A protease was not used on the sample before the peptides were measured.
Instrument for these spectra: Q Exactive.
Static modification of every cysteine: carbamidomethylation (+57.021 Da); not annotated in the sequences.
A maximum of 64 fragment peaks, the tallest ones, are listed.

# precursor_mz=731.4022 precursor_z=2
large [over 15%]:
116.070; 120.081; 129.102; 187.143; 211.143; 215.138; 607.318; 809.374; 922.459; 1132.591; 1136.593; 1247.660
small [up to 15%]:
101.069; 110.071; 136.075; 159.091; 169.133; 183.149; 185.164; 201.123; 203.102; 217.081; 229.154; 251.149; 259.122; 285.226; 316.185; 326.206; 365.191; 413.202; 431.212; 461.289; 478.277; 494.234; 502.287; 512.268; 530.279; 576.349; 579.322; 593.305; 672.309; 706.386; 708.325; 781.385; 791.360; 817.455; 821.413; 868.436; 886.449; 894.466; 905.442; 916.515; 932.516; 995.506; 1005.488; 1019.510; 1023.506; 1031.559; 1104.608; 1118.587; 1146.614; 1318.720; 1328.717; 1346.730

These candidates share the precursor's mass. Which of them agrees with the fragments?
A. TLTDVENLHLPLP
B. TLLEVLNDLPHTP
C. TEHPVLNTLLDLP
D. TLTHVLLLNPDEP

Option A, TLTDVENLHLPLP. How many b and y ions match? 15 for A, 4 for B, 3 for C and 6 for D.

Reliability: 99%
Explained peaks:
Imm-H: 110.071
y1: 116.070
a2: 187.143
y2-H2O: 211.143
b2: 215.138
internal-TD: 217.081
y2: 229.154
internal-LH: 251.149
b3: 316.185
y3: 326.206
internal-NLH: 365.191
b4-H2O: 413.202
b4: 431.212
internal-LHLP: 461.289
internal-NLHL: 478.277
internal-ENLH: 494.234
a5: 502.287
b5: 530.279
y5: 576.349
b8-H2O: 868.436
b8: 886.449
y8: 932.516
a9: 995.506
b9-H2O: 1005.488
b9: 1023.506
b10-H2O: 1118.587
b10: 1136.593
y10: 1146.614
y11: 1247.660
b12-H2O: 1328.717
b12: 1346.730